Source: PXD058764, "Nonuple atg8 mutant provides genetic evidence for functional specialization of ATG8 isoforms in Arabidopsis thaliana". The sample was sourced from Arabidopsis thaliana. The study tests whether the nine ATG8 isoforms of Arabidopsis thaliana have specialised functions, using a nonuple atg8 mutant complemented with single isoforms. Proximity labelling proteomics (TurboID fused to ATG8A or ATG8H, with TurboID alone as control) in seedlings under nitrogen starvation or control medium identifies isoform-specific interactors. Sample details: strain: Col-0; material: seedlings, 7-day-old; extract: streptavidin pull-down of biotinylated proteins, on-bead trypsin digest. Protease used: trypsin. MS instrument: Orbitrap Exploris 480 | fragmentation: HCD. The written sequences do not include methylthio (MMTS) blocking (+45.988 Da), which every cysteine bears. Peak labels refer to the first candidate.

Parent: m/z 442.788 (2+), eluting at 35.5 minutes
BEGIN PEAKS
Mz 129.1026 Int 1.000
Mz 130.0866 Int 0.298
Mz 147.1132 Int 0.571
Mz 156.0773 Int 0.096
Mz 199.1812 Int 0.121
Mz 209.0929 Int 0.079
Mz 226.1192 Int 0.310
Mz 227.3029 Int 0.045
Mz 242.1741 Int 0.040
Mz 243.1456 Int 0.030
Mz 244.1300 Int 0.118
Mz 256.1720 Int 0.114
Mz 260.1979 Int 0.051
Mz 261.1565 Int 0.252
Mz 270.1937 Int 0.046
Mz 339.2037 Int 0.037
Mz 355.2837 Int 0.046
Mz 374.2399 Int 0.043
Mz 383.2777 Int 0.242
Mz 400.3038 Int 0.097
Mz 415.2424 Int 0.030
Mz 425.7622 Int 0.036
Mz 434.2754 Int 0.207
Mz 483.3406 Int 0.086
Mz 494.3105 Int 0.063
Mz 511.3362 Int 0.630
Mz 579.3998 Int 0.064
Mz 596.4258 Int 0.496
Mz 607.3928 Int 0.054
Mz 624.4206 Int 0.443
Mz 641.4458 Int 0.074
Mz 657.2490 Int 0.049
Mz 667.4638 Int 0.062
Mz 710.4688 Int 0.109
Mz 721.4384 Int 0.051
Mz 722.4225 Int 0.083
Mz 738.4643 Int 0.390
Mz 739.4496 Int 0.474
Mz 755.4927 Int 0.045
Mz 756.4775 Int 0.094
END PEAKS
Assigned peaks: y1-H2O+ at 129.1026, y1-NH3+ at 130.0866, y1+ at 147.1132, y2-H2O+ at 243.1456, y2-NH3+ at 244.1300, b4++ at 256.1720, y2+ at 261.1565, b2+ at 270.1937, a3+ at 355.2837, y3+ at 374.2399, b3+ at 383.2777, parent-NH3++ at 434.2754, a4+ at 483.3406, b4-NH3+ at 494.3105, b4+ at 511.3362, a5+ at 596.4258, b5-NH3+ at 607.3928, b5+ at 624.4206, a6+ at 710.4688, b6-NH3+ at 721.4384, b6+ at 738.4643
Putative peptide: RLLQLNK
Reliability: near certain, 99%
Modifications: none
Formula: C39H73N13O10
Bond coverage: 5 of 6
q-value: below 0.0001
Measured neutral mass: 883.561 Da